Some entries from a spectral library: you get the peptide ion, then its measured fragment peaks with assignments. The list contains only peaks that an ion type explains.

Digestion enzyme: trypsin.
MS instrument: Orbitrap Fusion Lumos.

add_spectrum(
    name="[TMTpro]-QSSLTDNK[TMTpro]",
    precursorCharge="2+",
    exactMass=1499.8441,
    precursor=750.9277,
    masses=[1068.579, 1050.545, 936.494, 894.517, 821.468, 781.436, 741.925, 720.424, 692.424, 680.388, 607.336, 565.360, 520.306, 451.318, 433.273, 305.215],
    heights=[77, 37, 72, 29, 25, 45, 40, 40, 21, 44, 60, 100, 27, 56, 77, 36],
    ion=["y7", "b7", "b6", "y5", "b5", "y4", "precursor-H2O^2", "b4", "a4", "y3", "b3", "y2", "b2", "y1", "b1", "intact tag"]
)
Conf.: confident, 99%

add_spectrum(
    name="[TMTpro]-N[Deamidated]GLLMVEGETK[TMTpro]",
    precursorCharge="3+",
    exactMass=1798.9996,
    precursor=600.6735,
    masses=[1062.577, 966.538, 933.537, 867.472, 849.463, 834.470, 806.474, 738.430, 720.419, 703.430, 681.408, 675.436, 590.345, 562.354, 552.367, 477.262, 451.319, 420.241, 360.714, 360.157, 316.114, 305.214, 298.103, 286.140, 276.687, 229.117, 201.123],
    heights=[3, 3, 8, 12, 6, 64, 6, 29, 7, 100, 8, 10, 36, 6, 34, 4, 31, 15, 3, 2, 2, 5, 4, 4, 3, 6, 4],
    ion=["b7", "y6", "b6", "y5", "y5-H2O", "b5", "a5", "y4", "y4-H2O", "b4", "y3", "a4", "b3", "a3", "y2", "b2", "y1", "b1", "y4-H2O^2", "internal MVE", "internal EGE", "intact tag", "internal EGE-H2O", "internal VEG", "y2^2", "internal VE", "internal VE-CO"]
)
Conf.: confident, 99%

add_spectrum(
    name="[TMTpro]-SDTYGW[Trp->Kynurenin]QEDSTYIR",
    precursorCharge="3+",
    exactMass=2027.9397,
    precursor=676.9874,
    masses=[1258.562, 1018.481, 1011.473, 994.448, 993.462, 883.414, 865.401, 828.405, 771.384, 754.372, 753.373, 743.388, 736.359, 639.345, 608.321, 590.309, 580.325, 552.313, 507.273, 497.235, 451.265, 434.237, 392.246, 305.214, 288.203, 271.176, 248.103, 175.119, 136.076],
    heights=[6, 8, 40, 24, 9, 65, 9, 33, 43, 57, 9, 23, 4, 60, 100, 23, 10, 14, 58, 8, 15, 5, 9, 7, 11, 5, 11, 21, 72],
    ion=["y10", "b6", "y8", "y8-NH3", "y8-H2O", "y7", "y7-H2O", "b5", "b4", "y6", "b4-H2O", "a4", "y6-H2O", "y5", "b3", "b3-H2O", "a3", "y4", "b2", "y8-H2O^2", "y3", "y3-NH3", "b1", "intact tag", "y2", "y2-NH3", "internal GW[Trp->Kynurenin]", "y1", "Imm-Y"]
)
Conf.: probable, 90%